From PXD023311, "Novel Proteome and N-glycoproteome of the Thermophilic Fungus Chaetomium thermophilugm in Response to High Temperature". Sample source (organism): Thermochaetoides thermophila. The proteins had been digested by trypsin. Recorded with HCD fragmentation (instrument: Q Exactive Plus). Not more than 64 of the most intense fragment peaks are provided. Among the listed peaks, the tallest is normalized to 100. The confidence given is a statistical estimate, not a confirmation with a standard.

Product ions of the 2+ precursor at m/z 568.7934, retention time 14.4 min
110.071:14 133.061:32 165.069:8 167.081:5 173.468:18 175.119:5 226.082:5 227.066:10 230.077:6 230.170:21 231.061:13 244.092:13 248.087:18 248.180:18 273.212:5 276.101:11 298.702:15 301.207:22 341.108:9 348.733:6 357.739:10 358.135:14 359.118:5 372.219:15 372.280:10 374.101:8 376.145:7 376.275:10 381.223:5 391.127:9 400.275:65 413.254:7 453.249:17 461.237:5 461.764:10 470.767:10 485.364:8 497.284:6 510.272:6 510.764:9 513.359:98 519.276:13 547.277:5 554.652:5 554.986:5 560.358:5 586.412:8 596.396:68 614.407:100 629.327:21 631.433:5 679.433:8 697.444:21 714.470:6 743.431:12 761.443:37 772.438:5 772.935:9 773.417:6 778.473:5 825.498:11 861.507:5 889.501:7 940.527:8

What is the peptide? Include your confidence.
1) [TMT6plex]-AVLTM[Oxidation]QDN - high, 99%

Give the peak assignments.
y1 +N = 133.061 | y2 +D = 248.087 | y3 +Q = 376.145 | b1 +[TMT6plex]-A = 301.207 | b2 +V = 400.275 | b3 +L = 513.359 | b4 +T = 614.407 | b5 +M[Oxidation] = 761.443 | b6 +Q = 889.501 | y2-18 = 230.077 | y2-17 = 231.061 | y3-18 = 358.135 | y3-17 = 359.118 | b4-18 = 596.396 | b5-64 = 697.444 | b5-18 = 743.431 | b6-64 = 825.498 | b7-64 = 940.527 | a1 = 273.212 | a2 = 372.280 | a3 = 485.364 | a4 = 586.412 | a6 = 861.507 | int QD = 244.092 | int M[Oxidation]Q = 276.101 | int M[Oxidation]QD = 391.127 | cleaved tag = 230.170

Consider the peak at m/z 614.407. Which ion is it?
The ion b4 accounts for m/z 614.407: the first 4 residues (AVLT), charge 1+.

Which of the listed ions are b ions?
b1, b2, b3, b4, b5 and b6.

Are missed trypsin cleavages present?
Count: 0.

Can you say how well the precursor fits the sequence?
m/z calculated: 568.7946. Resulting error: -2.1 ppm.